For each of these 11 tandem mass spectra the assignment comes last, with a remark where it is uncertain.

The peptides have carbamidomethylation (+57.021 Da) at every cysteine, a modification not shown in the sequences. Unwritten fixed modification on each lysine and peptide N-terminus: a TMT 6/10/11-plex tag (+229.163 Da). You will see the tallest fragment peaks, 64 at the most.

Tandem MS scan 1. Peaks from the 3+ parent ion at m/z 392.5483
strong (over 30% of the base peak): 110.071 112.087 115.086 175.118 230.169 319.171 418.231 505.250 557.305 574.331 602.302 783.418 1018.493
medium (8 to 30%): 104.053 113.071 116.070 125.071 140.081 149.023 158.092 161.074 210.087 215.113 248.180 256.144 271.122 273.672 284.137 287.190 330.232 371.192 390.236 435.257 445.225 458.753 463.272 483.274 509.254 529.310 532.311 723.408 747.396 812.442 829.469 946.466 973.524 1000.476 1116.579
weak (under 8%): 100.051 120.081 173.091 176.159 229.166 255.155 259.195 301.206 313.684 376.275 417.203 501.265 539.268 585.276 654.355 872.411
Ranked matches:
1. GMRPWSGR (prob. 95%)
Modifications: only the fixed ones
Elemental formula: C48[13C]4H83N16[15N]O12S
Calculated mass: 1174.6232 Da
Precursor neutral mass: 1174.623 Da
Matched peaks: 602.30 [y5] | 319.17 [y3] | 112.09 [immonium R-NH3] | 175.12 [y1] | 505.25 [y4] | 557.31 [b3-NH3] | 418.23 [b2] | 574.33 [b3] | 230.17 [whole tag] | 158.09 [y1-NH3] | 287.19 [b1] | 390.24 [a2] | 104.05 [immonium M] | 215.11 [y2-NH3] | 371.19 [y6-NH3^2] | 445.23 [y7^2] | 654.36 [b4-NH3] | 585.28 [y5-NH3] | 501.27 [b7^2] | 872.41 [y7-NH3] | 259.20 [a1]

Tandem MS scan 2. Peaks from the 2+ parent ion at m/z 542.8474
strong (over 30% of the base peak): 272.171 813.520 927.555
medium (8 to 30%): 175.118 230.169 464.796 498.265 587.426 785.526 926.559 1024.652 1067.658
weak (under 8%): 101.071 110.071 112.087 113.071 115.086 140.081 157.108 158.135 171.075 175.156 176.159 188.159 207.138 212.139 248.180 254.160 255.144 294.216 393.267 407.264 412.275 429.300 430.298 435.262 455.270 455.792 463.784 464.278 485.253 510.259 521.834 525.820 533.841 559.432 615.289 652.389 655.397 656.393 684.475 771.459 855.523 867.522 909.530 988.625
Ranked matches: unassigned
Precursor neutral mass: 1083.680 Da

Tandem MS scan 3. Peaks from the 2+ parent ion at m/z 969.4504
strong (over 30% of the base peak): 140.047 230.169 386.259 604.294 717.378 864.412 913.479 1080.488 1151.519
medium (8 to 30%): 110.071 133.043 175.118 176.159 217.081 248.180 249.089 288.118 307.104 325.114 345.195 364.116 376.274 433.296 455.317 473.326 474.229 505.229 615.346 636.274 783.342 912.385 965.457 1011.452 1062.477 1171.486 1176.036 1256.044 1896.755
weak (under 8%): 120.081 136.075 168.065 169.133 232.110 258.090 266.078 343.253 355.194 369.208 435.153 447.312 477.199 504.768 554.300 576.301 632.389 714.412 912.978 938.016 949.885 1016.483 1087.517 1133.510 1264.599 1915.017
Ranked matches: unidentified
Precursor neutral mass: 1936.886 Da

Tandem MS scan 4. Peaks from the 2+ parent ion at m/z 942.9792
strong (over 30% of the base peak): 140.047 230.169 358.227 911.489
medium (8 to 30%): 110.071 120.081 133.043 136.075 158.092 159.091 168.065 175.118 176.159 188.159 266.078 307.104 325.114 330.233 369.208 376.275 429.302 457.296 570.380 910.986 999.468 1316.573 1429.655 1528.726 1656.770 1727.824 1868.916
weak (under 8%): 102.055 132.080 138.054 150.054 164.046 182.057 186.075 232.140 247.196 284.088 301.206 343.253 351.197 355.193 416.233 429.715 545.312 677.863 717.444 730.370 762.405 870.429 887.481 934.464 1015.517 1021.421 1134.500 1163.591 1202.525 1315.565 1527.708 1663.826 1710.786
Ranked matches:
1. QVINSDEFCLGFAR (prob. 80%)
2. other (prob. 20%)
Precursor neutral mass: 1883.944 Da
Matched peaks: 230.17 [whole tag] | 358.23 [b1] | 175.12 [y1] | 457.30 [b2] | 120.08 [immonium F] | 330.23 [a1] | 133.04 [immonium C(cam)] | 570.38 [b3] | 999.47 [y8] | 429.30 [a2] | 158.09 [y1-NH3] | 870.43 [y7] | 1015.52 [b7] | 102.06 [immonium E] | 1315.57 [y11] | 1527.71 [y13] | 934.46 [precursor-NH3^2]

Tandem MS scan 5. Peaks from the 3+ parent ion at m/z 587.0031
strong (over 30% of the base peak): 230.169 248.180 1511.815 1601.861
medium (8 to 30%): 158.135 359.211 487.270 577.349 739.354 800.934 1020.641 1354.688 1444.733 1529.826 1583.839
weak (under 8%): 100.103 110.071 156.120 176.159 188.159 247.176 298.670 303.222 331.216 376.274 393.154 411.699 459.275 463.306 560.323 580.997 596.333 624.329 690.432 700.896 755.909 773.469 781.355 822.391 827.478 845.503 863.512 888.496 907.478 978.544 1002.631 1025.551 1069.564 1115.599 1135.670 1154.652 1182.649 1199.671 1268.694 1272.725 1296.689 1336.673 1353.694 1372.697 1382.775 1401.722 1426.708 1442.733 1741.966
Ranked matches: unassigned
Precursor neutral mass: 1757.987 Da

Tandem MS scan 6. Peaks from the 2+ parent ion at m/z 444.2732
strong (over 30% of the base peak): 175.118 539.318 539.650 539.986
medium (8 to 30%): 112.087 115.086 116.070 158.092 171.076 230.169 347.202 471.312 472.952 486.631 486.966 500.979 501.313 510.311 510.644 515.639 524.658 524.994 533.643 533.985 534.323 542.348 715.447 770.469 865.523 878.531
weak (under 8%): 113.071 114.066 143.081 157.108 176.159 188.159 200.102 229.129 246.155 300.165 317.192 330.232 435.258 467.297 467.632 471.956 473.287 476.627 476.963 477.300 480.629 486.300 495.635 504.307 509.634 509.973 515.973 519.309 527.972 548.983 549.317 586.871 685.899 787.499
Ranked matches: no reliable match
Precursor neutral mass: 886.532 Da

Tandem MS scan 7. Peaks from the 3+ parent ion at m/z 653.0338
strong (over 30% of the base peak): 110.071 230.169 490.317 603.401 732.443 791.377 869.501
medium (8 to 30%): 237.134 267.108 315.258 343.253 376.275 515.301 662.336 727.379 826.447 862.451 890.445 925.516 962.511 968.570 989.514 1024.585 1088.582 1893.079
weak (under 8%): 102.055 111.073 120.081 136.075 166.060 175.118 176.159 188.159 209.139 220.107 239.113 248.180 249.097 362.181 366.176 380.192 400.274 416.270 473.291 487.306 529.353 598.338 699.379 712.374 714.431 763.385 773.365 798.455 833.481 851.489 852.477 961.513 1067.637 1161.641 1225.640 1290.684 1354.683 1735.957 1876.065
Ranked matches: no reliable match
Precursor neutral mass: 1956.080 Da

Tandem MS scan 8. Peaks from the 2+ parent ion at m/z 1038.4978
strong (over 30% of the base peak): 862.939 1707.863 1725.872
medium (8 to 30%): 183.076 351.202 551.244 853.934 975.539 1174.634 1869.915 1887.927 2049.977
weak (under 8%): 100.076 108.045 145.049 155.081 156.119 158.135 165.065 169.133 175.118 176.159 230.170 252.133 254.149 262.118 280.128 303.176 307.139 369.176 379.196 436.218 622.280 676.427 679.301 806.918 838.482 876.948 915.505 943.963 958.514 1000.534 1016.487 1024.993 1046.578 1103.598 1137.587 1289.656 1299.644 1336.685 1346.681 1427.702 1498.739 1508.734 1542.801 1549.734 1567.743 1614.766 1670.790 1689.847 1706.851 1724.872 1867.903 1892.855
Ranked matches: none found
Precursor neutral mass: 2074.981 Da

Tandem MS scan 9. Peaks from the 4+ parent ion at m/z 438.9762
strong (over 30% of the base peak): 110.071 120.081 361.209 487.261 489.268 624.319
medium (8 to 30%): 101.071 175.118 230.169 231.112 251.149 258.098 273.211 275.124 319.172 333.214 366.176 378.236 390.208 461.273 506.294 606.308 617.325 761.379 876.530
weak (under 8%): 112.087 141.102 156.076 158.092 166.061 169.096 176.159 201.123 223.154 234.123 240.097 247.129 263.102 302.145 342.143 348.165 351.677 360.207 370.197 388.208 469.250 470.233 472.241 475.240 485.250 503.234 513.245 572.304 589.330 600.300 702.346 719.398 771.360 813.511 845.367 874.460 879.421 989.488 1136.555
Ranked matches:
1. MQQFDLHHPAGSR (prob. 99%)
Modifications: only the fixed ones
Elemental formula: C73[13C]4H118N23[15N]O21S
Calculated mass: 1751.8729 Da
Precursor neutral mass: 1751.876 Da
Matched peaks: 487.26 [y5] | 110.07 [immonium H] | 120.08 [immonium F] | 361.21 [b1] | 624.32 [y6] | 489.27 [b2] | 230.17 [whole tag] | 101.07 [immonium Q] | 390.21 [y4] | 175.12 [y1] | 617.33 [b3] | 366.18 [int DLH] | 333.21 [a1] | 761.38 [y7] | 275.12 [int HH] | 319.17 [y3] | 251.15 [int LH] | 461.27 [a2] | 606.31 [y6-H2O] | 589.33 [a3] | 247.13 [int HH-CO] | 989.49 [y9] | 472.24 [b2-NH3] | 141.10 [int PA-CO] | 879.42 [b5] | 470.23 [y5-NH3] | 874.46 [y8] | 158.09 [y1-NH3] | 223.15 [int LH-CO] | 388.21 [int LHH] | 469.25 [y5-H2O] | 600.30 [b3-NH3] | 112.09 [immonium R-NH3] | 503.23 [int DLHH] | 263.10 [int FD] | 169.10 [int PA] | 1136.56 [y10] | 302.15 [y3-NH3] | 513.25 [int FDLH]

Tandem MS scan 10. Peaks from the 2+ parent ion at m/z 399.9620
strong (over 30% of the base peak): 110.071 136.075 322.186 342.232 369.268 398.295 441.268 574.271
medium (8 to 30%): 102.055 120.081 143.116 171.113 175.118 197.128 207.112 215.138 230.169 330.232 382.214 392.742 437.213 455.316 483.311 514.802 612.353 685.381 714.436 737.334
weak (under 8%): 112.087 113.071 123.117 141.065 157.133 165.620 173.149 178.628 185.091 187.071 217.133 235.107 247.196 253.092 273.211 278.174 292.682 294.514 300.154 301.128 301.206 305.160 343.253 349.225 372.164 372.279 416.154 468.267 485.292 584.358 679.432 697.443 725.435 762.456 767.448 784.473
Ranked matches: unknown
Precursor neutral mass: 797.909 Da

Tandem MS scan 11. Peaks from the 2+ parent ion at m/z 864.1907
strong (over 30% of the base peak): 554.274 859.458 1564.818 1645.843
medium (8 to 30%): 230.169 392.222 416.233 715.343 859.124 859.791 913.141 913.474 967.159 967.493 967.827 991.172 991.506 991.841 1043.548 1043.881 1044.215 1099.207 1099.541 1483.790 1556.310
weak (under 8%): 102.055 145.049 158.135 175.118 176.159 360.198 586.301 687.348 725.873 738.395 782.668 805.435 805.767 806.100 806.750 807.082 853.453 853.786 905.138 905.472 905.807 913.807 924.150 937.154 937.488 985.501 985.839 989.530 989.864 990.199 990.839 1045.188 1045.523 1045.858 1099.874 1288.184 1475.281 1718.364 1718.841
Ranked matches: no peptide assigned
Precursor neutral mass: 1726.367 Da

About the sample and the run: Sample species: Nematostella vectensis. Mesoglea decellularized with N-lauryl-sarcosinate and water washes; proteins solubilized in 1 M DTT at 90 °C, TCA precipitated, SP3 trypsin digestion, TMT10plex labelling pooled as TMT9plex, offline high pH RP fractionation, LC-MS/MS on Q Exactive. The sample was digested using trypsin. The experiment used Q Exactive as its mass spectrometer.